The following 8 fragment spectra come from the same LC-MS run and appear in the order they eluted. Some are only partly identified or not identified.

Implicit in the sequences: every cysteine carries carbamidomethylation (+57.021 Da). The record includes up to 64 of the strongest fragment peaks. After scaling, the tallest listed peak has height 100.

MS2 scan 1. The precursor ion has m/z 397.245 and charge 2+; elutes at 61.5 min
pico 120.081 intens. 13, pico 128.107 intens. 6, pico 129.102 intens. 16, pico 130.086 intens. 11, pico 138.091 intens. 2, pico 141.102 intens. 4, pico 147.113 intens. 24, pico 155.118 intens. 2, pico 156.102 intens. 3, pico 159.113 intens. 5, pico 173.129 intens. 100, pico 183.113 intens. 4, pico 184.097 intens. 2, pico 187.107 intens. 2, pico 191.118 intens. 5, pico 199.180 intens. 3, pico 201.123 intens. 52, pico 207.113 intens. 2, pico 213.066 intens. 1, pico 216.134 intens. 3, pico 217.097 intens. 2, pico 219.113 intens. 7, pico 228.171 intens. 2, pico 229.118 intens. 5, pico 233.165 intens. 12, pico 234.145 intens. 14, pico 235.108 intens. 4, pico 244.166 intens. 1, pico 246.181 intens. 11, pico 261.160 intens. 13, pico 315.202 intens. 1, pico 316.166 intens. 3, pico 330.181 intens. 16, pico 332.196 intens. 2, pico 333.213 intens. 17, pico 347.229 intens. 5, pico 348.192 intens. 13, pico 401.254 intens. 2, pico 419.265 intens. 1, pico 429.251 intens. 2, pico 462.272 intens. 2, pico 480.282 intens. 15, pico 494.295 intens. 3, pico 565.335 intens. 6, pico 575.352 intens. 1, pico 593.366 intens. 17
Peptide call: SLLFSVK
ID confidence: 0.85
Lower-ranked matches: none found
Modified residues: none; Formula: C38H64N8O10; Matched intensity: 82%; Protein match: Membrane lipoprotein TmpC, putative (TDE_1950, Q73LB5); Precursor neutral mass: 792.475 Da
Peaks accounted for:
pico 120.081 intens. 13 imm F, pico 128.107 intens. 6 n/a, pico 129.102 intens. 16 y1-H2O, pico 130.086 intens. 11 y1-NH3, pico 138.091 intens. 2 n/a, pico 141.102 intens. 4 n/a, pico 147.113 intens. 24 y1, pico 155.118 intens. 2 n/a, pico 156.102 intens. 3 n/a, pico 159.113 intens. 5 int(SV-CO), pico 173.129 intens. 100 a2, pico 183.113 intens. 4 b2-H2O, pico 184.097 intens. 2 n/a, pico 187.107 intens. 2 int(SV), pico 191.118 intens. 5 n/a, pico 199.180 intens. 3 n/a, pico 201.123 intens. 52 b2, pico 207.113 intens. 2 int(FS-CO), pico 213.066 intens. 1 n/a, pico 216.134 intens. 3 n/a, pico 217.097 intens. 2 int(FS-H2O), pico 219.113 intens. 7 n/a, pico 228.171 intens. 2 y2-H2O, pico 229.118 intens. 5 n/a, pico 233.165 intens. 12 int(LF-CO), pico 234.145 intens. 14 n/a, pico 235.108 intens. 4 int(FS), pico 244.166 intens. 1 n/a, pico 246.181 intens. 11 y2, pico 261.160 intens. 13 int(LF), pico 315.202 intens. 1 y3-H2O, pico 316.166 intens. 3 n/a, pico 330.181 intens. 16 int(LFS-H2O), pico 332.196 intens. 2 n/a, pico 333.213 intens. 17 y3, pico 347.229 intens. 5 n/a, pico 348.192 intens. 13 int(LFS), pico 401.254 intens. 2 n/a, pico 419.265 intens. 1 n/a, pico 429.251 intens. 2 n/a, pico 462.272 intens. 2 y4-H2O, pico 480.282 intens. 15 y4, pico 494.295 intens. 3 n/a, pico 565.335 intens. 6 n/a, pico 575.352 intens. 1 y5-H2O, pico 593.366 intens. 17 y5

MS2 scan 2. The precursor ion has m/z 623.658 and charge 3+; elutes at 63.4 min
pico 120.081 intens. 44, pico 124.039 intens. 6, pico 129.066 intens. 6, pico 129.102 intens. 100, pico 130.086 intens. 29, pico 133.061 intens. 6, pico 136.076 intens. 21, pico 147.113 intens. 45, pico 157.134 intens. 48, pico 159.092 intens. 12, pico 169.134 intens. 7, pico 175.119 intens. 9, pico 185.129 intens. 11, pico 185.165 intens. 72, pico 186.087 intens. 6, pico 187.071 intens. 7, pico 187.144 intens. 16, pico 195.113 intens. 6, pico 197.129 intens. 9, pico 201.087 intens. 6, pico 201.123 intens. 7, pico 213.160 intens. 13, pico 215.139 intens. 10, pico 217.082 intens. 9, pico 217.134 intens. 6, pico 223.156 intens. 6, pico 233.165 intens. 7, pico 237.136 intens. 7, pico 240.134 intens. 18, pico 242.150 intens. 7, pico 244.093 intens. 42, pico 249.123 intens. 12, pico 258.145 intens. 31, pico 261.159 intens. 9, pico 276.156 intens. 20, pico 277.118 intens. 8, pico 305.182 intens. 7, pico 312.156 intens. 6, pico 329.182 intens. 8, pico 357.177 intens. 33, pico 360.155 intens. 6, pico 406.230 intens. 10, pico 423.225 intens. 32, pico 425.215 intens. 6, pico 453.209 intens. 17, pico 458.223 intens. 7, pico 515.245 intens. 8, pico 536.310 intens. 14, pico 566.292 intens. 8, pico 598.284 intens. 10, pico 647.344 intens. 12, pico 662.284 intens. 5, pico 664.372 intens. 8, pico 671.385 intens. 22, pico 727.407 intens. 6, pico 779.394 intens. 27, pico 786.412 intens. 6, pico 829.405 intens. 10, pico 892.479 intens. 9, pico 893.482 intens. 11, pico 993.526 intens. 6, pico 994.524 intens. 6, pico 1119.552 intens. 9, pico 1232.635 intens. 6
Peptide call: ALSEVHIELDENITSAK
ID confidence: 0.85
Lower-ranked matches: none found
Modified residues: none; Formula: C80H133N21O30; Matched intensity: 27%; Protein match: DNA polymerase III subunit alpha (dnaE, Q73IZ1); Precursor neutral mass: 1867.952 Da
Peaks accounted for:
pico 120.081 intens. 44 n/a, pico 124.039 intens. 6 n/a, pico 129.066 intens. 6 n/a, pico 129.102 intens. 100 y1-H2O, pico 130.086 intens. 29 y1-NH3, pico 133.061 intens. 6 n/a, pico 136.076 intens. 21 n/a, pico 147.113 intens. 45 y1, pico 157.134 intens. 48 a2, pico 159.092 intens. 12 n/a, pico 169.134 intens. 7 n/a, pico 175.119 intens. 9 n/a, pico 185.129 intens. 11 b2, pico 185.165 intens. 72 n/a, pico 186.087 intens. 6 n/a, pico 187.071 intens. 7 n/a, pico 187.144 intens. 16 n/a, pico 195.113 intens. 6 n/a, pico 197.129 intens. 9 n/a, pico 201.087 intens. 6 n/a, pico 201.123 intens. 7 y2-NH3, pico 213.160 intens. 13 n/a, pico 215.139 intens. 10 n/a, pico 217.082 intens. 9 n/a, pico 217.134 intens. 6 n/a, pico 223.156 intens. 6 n/a, pico 233.165 intens. 7 n/a, pico 237.136 intens. 7 n/a, pico 240.134 intens. 18 n/a, pico 242.150 intens. 7 n/a, pico 244.093 intens. 42 n/a, pico 249.123 intens. 12 n/a, pico 258.145 intens. 31 n/a, pico 261.159 intens. 9 n/a, pico 276.156 intens. 20 n/a, pico 277.118 intens. 8 n/a, pico 305.182 intens. 7 y3, pico 312.156 intens. 6 n/a, pico 329.182 intens. 8 n/a, pico 357.177 intens. 33 n/a, pico 360.155 intens. 6 n/a, pico 406.230 intens. 10 y4, pico 423.225 intens. 32 n/a, pico 425.215 intens. 6 n/a, pico 453.209 intens. 17 n/a, pico 458.223 intens. 7 n/a, pico 515.245 intens. 8 n/a, pico 536.310 intens. 14 n/a, pico 566.292 intens. 8 n/a, pico 598.284 intens. 10 n/a, pico 647.344 intens. 12 n/a, pico 662.284 intens. 5 n/a, pico 664.372 intens. 8 n/a, pico 671.385 intens. 22 n/a, pico 727.407 intens. 6 n/a, pico 779.394 intens. 27 n/a, pico 786.412 intens. 6 n/a, pico 829.405 intens. 10 n/a, pico 892.479 intens. 9 n/a, pico 893.482 intens. 11 n/a, pico 993.526 intens. 6 n/a, pico 994.524 intens. 6 n/a, pico 1119.552 intens. 9 y10, pico 1232.635 intens. 6 y11

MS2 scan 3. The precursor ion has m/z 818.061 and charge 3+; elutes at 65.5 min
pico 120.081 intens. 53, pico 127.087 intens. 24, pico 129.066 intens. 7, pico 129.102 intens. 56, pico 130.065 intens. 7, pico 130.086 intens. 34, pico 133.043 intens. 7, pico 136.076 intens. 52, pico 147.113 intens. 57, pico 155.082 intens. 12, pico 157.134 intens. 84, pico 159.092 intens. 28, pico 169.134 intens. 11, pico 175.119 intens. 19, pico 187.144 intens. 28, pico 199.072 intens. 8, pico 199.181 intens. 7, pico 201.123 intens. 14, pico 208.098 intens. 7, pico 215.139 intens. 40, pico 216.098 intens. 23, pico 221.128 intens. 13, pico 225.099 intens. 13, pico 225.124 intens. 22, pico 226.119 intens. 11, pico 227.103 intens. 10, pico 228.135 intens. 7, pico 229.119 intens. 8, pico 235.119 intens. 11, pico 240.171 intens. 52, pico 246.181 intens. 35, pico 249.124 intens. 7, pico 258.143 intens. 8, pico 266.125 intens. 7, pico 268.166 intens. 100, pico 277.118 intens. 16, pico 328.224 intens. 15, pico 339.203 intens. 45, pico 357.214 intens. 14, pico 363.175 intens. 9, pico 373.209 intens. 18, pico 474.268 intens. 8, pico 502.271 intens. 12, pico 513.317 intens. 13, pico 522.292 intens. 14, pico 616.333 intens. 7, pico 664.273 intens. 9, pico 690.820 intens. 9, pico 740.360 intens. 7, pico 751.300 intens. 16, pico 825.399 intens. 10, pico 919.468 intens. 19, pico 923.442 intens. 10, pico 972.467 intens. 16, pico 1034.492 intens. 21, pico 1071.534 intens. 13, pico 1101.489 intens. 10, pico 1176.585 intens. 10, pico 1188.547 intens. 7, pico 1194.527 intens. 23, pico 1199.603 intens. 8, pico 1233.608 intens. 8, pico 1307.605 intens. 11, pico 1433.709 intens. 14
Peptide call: none found
Precursor neutral mass: 2451.161 Da

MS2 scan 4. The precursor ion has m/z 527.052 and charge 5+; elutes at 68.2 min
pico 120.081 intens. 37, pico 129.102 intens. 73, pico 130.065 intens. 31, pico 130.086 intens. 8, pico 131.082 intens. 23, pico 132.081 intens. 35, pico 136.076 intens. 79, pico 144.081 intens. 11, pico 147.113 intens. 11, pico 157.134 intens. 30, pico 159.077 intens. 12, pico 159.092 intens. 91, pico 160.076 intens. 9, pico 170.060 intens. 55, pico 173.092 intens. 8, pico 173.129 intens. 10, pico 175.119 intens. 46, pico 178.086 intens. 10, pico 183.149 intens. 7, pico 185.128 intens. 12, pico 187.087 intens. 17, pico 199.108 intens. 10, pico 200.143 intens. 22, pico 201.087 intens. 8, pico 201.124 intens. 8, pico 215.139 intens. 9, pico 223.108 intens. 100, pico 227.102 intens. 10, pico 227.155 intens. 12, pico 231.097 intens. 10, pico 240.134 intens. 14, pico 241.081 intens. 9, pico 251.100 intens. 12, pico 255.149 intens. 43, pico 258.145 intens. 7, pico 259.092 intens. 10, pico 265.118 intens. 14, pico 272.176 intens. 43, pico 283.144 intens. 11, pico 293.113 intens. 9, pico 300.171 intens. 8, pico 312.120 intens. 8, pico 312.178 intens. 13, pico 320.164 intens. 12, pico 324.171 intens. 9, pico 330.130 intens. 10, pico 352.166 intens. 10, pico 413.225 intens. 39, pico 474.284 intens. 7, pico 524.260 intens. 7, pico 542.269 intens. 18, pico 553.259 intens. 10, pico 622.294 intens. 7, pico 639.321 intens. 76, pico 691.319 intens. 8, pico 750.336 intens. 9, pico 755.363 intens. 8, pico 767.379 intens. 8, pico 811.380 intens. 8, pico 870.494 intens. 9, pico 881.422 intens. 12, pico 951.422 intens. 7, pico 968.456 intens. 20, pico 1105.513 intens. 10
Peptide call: no reliable match
Precursor neutral mass: 2630.224 Da

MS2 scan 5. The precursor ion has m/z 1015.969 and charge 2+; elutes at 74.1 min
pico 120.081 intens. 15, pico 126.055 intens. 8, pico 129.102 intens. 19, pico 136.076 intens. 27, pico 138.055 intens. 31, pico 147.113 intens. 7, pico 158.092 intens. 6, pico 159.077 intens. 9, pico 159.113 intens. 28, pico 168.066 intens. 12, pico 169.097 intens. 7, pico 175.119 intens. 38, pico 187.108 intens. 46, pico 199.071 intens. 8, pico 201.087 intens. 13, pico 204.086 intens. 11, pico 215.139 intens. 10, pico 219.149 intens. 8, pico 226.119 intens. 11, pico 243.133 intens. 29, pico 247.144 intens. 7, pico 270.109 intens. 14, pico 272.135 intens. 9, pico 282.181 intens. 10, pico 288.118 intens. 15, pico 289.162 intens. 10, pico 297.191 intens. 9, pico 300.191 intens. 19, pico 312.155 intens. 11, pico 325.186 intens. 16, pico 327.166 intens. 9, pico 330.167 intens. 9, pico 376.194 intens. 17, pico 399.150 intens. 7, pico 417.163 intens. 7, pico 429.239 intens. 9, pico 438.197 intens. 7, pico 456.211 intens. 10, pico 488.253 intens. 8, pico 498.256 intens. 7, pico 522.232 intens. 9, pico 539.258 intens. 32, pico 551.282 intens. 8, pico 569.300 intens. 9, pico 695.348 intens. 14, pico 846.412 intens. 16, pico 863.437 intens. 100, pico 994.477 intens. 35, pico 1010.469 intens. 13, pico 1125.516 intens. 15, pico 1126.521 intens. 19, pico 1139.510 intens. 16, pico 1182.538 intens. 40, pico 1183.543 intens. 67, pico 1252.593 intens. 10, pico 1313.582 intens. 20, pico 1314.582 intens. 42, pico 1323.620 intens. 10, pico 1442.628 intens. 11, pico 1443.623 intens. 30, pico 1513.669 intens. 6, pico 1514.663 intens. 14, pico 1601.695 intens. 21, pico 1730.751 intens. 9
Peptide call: FVAENM(ox)AIEGFTWNTER
ID confidence: 0.90
Lower-ranked matches: none found
Modified residues: oxidation on M6; Formula: C90H131N23O29S; Matched intensity: 11%; Protein match: TIGR03545 family protein (TDE_1580, Q73MC9); Precursor neutral mass: 2029.923 Da
Peaks accounted for:
pico 120.081 intens. 15 imm F, pico 126.055 intens. 8 n/a, pico 129.102 intens. 19 n/a, pico 136.076 intens. 27 n/a, pico 138.055 intens. 31 n/a, pico 147.113 intens. 7 n/a, pico 158.092 intens. 6 y1-NH3, pico 159.077 intens. 9 n/a, pico 159.113 intens. 28 n/a, pico 168.066 intens. 12 n/a, pico 169.097 intens. 7 n/a, pico 175.119 intens. 38 y1, pico 187.108 intens. 46 n/a, pico 199.071 intens. 8 n/a, pico 201.087 intens. 13 n/a, pico 204.086 intens. 11 n/a, pico 215.139 intens. 10 n/a, pico 219.149 intens. 8 a2, pico 226.119 intens. 11 n/a, pico 243.133 intens. 29 n/a, pico 247.144 intens. 7 b2, pico 270.109 intens. 14 n/a, pico 272.135 intens. 9 n/a, pico 282.181 intens. 10 n/a, pico 288.118 intens. 15 n/a, pico 289.162 intens. 10 n/a, pico 297.191 intens. 9 n/a, pico 300.191 intens. 19 n/a, pico 312.155 intens. 11 n/a, pico 325.186 intens. 16 n/a, pico 327.166 intens. 9 n/a, pico 330.167 intens. 9 n/a, pico 376.194 intens. 17 n/a, pico 399.150 intens. 7 n/a, pico 417.163 intens. 7 n/a, pico 429.239 intens. 9 n/a, pico 438.197 intens. 7 n/a, pico 456.211 intens. 10 n/a, pico 488.253 intens. 8 n/a, pico 498.256 intens. 7 n/a, pico 522.232 intens. 9 n/a, pico 539.258 intens. 32 n/a, pico 551.282 intens. 8 n/a, pico 569.300 intens. 9 n/a, pico 695.348 intens. 14 n/a, pico 846.412 intens. 16 n/a, pico 863.437 intens. 100 n/a, pico 994.477 intens. 35 n/a, pico 1010.469 intens. 13 y8, pico 1125.516 intens. 15 n/a, pico 1126.521 intens. 19 n/a, pico 1139.510 intens. 16 y9, pico 1182.538 intens. 40 n/a, pico 1183.543 intens. 67 n/a, pico 1252.593 intens. 10 y10, pico 1313.582 intens. 20 n/a, pico 1314.582 intens. 42 n/a, pico 1323.620 intens. 10 y11, pico 1442.628 intens. 11 n/a, pico 1443.623 intens. 30 n/a, pico 1513.669 intens. 6 n/a, pico 1514.663 intens. 14 n/a, pico 1601.695 intens. 21 n/a, pico 1730.751 intens. 9 n/a

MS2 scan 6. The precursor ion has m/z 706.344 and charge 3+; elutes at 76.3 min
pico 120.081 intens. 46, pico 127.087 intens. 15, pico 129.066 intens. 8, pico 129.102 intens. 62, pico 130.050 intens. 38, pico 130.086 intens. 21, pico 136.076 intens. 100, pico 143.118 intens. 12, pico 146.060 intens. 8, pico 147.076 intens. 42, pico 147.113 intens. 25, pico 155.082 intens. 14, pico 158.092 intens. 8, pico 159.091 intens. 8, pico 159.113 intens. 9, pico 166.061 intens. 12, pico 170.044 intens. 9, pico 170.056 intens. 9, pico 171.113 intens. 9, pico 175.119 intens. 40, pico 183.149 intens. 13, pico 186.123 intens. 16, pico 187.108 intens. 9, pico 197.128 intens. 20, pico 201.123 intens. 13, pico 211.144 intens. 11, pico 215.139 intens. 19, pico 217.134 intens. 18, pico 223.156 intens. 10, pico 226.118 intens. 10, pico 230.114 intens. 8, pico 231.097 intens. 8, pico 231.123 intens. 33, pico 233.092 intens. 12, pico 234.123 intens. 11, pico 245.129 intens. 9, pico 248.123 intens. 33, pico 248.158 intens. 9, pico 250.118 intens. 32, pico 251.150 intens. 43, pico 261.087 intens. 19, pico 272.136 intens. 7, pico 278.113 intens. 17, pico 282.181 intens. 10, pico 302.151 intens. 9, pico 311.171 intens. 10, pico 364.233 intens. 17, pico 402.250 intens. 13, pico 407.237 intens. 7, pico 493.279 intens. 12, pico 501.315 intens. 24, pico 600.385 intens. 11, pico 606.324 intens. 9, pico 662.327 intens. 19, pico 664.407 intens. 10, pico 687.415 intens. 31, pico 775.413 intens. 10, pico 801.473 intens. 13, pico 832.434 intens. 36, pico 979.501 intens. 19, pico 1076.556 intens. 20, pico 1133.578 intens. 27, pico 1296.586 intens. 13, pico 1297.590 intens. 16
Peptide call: unidentified
Precursor neutral mass: 2116.010 Da

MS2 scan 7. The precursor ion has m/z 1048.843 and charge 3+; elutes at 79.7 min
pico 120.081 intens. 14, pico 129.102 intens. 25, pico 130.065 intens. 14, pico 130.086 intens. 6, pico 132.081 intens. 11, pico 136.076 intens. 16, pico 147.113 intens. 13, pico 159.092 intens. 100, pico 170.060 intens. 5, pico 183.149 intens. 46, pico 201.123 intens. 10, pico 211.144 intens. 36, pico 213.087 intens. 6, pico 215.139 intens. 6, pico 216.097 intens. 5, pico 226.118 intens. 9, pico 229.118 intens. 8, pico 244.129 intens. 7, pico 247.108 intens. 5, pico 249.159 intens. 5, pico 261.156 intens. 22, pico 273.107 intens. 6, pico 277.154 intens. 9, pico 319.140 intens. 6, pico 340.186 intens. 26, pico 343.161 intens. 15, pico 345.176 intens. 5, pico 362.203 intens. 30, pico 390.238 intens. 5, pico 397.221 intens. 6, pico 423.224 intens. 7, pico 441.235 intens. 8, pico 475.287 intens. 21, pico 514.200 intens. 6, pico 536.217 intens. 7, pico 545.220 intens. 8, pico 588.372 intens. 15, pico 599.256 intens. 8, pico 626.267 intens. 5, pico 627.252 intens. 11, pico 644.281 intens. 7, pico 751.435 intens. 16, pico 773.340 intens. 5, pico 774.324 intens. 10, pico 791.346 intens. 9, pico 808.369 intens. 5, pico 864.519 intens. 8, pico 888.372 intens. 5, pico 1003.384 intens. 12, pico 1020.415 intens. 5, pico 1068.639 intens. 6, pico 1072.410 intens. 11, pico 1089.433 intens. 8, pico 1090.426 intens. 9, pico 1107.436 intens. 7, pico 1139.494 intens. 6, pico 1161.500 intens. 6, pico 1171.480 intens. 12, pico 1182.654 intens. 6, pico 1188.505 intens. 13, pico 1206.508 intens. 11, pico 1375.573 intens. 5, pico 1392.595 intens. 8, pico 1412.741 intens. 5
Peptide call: no confident match
Precursor neutral mass: 3143.507 Da

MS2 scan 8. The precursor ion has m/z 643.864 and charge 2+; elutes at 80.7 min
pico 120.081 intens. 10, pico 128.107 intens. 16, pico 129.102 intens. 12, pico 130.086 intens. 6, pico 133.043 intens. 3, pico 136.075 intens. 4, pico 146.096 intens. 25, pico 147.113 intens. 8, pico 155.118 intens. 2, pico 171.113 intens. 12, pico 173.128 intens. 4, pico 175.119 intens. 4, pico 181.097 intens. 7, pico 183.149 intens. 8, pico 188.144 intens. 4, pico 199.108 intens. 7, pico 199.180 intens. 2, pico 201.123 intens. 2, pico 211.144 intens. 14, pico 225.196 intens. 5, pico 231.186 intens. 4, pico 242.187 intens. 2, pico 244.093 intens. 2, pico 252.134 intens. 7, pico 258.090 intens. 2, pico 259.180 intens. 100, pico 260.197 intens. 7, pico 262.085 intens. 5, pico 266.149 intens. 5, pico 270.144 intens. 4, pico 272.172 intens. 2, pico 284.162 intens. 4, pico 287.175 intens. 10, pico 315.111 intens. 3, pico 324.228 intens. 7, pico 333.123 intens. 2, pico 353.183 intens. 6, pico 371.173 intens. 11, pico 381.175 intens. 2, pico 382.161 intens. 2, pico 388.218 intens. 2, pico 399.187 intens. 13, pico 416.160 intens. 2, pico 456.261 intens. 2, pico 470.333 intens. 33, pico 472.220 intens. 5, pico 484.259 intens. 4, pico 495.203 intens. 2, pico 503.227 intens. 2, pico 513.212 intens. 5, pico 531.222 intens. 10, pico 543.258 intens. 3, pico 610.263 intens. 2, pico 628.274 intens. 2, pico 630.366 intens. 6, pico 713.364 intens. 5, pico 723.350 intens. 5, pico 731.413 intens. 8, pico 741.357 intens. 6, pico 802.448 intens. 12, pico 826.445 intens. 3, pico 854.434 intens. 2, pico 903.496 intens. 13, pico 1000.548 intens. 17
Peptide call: no peptide assigned
Precursor neutral mass: 1285.713 Da

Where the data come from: The sample was obtained from Treponema denticola ATCC 35405. The sample: strain: ATCC 35405. The digestion used trypsin. Instrument = Q Exactive.